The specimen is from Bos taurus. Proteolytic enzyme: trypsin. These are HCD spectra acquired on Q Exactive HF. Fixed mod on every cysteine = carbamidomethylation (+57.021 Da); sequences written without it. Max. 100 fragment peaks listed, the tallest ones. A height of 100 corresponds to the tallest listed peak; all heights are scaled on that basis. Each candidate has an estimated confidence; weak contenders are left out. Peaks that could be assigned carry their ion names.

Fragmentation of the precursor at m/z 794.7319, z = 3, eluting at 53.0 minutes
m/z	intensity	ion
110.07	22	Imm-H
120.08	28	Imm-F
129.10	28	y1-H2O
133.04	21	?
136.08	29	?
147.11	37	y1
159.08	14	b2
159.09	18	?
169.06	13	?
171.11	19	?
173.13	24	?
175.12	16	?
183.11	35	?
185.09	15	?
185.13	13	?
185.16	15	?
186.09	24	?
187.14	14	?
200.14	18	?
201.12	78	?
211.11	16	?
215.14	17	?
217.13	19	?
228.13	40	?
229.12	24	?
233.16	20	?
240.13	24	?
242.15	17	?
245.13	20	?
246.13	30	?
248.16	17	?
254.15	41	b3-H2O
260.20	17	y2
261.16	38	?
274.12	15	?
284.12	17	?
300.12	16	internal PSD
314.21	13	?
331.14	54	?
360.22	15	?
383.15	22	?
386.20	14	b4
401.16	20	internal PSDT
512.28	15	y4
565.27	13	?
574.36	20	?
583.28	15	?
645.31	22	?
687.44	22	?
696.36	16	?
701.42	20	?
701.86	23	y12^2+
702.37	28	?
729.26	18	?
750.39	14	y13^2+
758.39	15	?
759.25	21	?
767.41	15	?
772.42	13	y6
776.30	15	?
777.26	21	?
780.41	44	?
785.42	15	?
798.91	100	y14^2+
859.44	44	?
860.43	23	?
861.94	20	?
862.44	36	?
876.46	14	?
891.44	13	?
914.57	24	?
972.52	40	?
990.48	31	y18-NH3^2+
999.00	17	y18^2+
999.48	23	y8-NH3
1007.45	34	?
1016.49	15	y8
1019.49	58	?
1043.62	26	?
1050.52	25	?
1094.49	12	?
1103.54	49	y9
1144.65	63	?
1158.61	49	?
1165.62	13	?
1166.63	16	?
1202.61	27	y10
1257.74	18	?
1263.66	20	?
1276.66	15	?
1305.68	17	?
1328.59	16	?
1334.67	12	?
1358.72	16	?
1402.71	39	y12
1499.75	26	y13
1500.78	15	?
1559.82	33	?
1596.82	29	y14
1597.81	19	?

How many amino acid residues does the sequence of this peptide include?
Number of residues: 22.

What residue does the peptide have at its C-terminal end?
That is lysine (K).

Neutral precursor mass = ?
The value is 2381.174 Da, the product of (m/z − 1.00728) and 3.

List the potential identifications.
1) ASLNPSDTPPSIVSEDFLHDLK (99%)
Likely co-fragmented peptide: VACITEQVLTLVNK (2+, m/z 794.45): 171.11 b2 | 261.16 y2 | 331.14 b3 | 360.22 y3 | 574.36 y5 | 687.44 y6 | 1144.65 y10 | 1257.74 y11